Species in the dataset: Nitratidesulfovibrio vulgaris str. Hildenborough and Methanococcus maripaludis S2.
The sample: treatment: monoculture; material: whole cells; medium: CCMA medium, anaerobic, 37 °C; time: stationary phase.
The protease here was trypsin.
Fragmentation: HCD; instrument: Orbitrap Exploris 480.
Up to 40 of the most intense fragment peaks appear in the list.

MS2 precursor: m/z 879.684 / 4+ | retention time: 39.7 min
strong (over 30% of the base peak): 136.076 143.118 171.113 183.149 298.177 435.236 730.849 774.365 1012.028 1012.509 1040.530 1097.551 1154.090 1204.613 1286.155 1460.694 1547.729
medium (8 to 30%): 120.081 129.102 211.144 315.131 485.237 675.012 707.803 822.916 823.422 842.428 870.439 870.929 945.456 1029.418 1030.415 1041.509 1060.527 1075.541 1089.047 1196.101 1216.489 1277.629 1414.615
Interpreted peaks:
- y9, 1075.541
- y14^2, 842.428
- y17^2 +PEI, 1012.028
- y17^3, 675.012
- y18^2 +G, 1040.530
- y19^2 +N, 1097.551
- y20^2 +I, 1154.090
- y21^2 +T, 1204.613
- y22^2 +Y, 1286.155
- b2 +AV, 171.113
- b5 +ANE, 485.237
- b10, 945.456
- y1-H2O, 129.102
- y19-NH3^2, 1089.047
- y21-NH3^2, 1196.101
- y22-NH3^2, 1277.629
- a2, 143.118
- int ANE, 315.131
- F immonium, 120.081
- Y immonium, 136.076
Ranking:
#1 AVANEAGANFYTINGPEIMSKYVGETEENLRK: tentative
#2 AVANEAGANFYTINGPELMSKYVGETEENLRK: tentative
Leucine and isoleucine cannot be told apart here.
Precursor neutral mass: 3514.707 Da